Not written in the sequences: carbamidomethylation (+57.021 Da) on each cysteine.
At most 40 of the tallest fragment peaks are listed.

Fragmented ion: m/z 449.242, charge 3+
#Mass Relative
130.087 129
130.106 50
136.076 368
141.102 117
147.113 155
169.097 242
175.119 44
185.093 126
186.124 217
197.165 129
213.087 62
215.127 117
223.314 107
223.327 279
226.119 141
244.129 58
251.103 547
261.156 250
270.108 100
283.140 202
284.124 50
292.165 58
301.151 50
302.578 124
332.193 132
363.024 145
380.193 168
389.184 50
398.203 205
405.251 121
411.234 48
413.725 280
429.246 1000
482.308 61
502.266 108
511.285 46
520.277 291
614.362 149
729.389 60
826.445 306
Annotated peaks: [(147.113, "y1"), (261.156, "y2"), (332.193, "y3"), (429.246, "y4"), (215.127, "y4++"), (614.362, "y6"), (729.389, "y7"), (826.445, "y8"), (413.725, "y8++"), (520.277, "b4"), (130.087, "y1-NH3"), (244.129, "y2-NH3"), (411.234, "y4-H2O"), (389.184, "b3-H2O"), (502.266, "b4-H2O"), (251.103, "a2"), (141.102, "int PA-CO"), (169.097, "int PA"), (185.093, "int PD-CO"), (186.124, "int GK"), (213.087, "int PD"), (270.108, "int PDG"), (283.140, "int PAN"), (292.165, "int YK"), (301.151, "int DGK"), (398.203, "int PDGK"), (405.251, "int YKI"), (136.076, "immonium Y")]
Shortlist: {"DYKIPDGKPANK": "near certain"}
Elemental formula: C60H96N16O19 | Theoretical neutral mass: 1344.7038 Da | Bonds covered: 7 of 11 | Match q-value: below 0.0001

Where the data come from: Material from Cajanus cajan was analysed. The sample: material: leaf. Digested with trypsin. The mass spectrometer was Q Exactive HF.